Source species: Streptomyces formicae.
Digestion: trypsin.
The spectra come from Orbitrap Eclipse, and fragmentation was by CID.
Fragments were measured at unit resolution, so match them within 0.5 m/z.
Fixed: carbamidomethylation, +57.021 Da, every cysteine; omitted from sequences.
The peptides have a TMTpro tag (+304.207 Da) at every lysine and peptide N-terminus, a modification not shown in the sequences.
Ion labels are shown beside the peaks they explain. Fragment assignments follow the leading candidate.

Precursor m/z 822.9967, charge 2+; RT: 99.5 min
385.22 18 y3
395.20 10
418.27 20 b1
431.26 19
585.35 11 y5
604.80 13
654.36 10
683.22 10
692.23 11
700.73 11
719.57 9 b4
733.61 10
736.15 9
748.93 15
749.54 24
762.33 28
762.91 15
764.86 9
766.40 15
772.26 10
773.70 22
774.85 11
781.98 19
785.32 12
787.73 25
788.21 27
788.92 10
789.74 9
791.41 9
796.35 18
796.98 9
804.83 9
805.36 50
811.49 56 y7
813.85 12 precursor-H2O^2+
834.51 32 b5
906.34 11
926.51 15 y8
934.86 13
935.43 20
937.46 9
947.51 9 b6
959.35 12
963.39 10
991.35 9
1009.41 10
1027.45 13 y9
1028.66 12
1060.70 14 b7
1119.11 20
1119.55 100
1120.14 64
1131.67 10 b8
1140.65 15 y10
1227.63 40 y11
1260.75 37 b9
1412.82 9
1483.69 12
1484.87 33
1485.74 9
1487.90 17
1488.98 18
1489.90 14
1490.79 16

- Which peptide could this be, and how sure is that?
  LSLTDLIAEPLR - 99%

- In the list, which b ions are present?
  b1, b4, b5, b6, b7, b8 and b9.

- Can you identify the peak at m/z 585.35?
  mz=585.35; ion=y5; description=the last 5 residues (AEPLR), charge 1+

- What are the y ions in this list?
  y3, y5, y7, y8, y9, y10 and y11.

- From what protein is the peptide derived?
  Putative ABC transporter ATP-binding protein (KY5_0780c, A0A291Q2R1), residues 96 to 107.